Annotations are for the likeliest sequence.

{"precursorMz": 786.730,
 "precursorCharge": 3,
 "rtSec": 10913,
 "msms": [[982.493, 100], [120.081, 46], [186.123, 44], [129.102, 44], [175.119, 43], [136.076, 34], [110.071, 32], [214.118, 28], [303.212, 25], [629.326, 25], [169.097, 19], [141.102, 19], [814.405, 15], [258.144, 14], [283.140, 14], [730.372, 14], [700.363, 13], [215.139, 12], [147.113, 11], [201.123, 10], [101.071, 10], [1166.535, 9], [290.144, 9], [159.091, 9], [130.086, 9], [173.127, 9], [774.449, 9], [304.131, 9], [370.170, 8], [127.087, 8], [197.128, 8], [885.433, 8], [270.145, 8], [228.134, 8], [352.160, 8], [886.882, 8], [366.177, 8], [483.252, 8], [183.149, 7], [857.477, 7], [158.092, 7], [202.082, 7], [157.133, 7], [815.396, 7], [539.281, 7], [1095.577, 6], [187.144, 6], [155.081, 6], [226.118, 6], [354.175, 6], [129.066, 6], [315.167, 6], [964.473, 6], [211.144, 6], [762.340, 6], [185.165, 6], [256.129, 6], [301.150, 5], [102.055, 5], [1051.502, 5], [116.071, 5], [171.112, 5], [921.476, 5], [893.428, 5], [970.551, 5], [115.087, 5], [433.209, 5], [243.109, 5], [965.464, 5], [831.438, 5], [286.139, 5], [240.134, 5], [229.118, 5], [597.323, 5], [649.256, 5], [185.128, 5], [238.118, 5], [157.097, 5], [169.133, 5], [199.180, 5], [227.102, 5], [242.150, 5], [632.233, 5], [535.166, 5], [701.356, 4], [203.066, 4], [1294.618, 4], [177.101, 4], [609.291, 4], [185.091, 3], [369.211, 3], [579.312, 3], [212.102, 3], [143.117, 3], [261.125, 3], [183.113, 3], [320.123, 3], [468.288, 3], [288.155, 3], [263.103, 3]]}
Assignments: 175.119 = y1 +R, 290.144 = y2 +D, 629.326 = y5 +PIE, 315.167 = y5^2+, 700.363 = y6 +A, 814.405 = y7 +N, 982.493 = y9 +PA, 1095.577 = y10 +L, 214.118 = b2 +NV, 301.150 = b3 +S, 158.092 = y1-NH3, 965.464 = y9-NH3, 283.140 = b3-H2O, 370.170 = b4-H2O, 483.252 = b5-H2O, 597.323 = b6-NH3, 186.123 = a2, 141.102 = int(PA-CO), 143.117 = int(LG-CO), 169.097 = int(PA), 171.112 = int(LG), 173.127 = int(SI-CO), 183.113 = int(SI-H2O), 183.149 = int(LP-CO), 201.123 = int(SI), 202.082 = int(SN), 203.066 = int(DS), 211.144 = int(LP), 242.150 = int(QL), 243.109 = int(NQ), 263.103 = int(FD), 270.145 = int(SSI-H2O), 288.155 = int(SSI), 320.123 = int(GFD), 354.175 = int(PANA), 433.209 = int(LGFD), 101.071 = Q immonium, 102.055 = E immonium, 120.081 = F immonium
Candidates, best first:
- NVSSILGFDSNQLPANAPIEDR isolated at M+1 [0.90]
Calculated mass: 2356.1659 Da; Explained intensity: 52%; Protein: [Pyruvate dehydrogenase [acetyl-transferring]]-phosphatase 1, mitochondrial (PDP1, Q9P0J1); Protein positions: 105-126; Precursor neutral mass: 2357.168 Da (M+1 peak)

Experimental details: Sample: Homo sapiens. Systematic proteome study of the inflammatory response of primary human endothelial cells and fibroblasts stimulated with interleukin 1-beta, with cells fractionated into secreted, cytoplasmic and nuclear proteins. This dataset holds the cytoplasmic fraction of stimulated umbilical vein endothelial cells only; unstimulated controls are in a separate dataset. Sample conditions: strain: HUVEC (primary human umbilical vein endothelial cells); material: endothelial cells; treatment: interleukin 1-beta; extract: cytoplasmic fraction; method: Q Exactive, data-dependent acquisition, label-free. Enzyme used for proteolysis: trypsin. MS2 fragmentation method: HCD.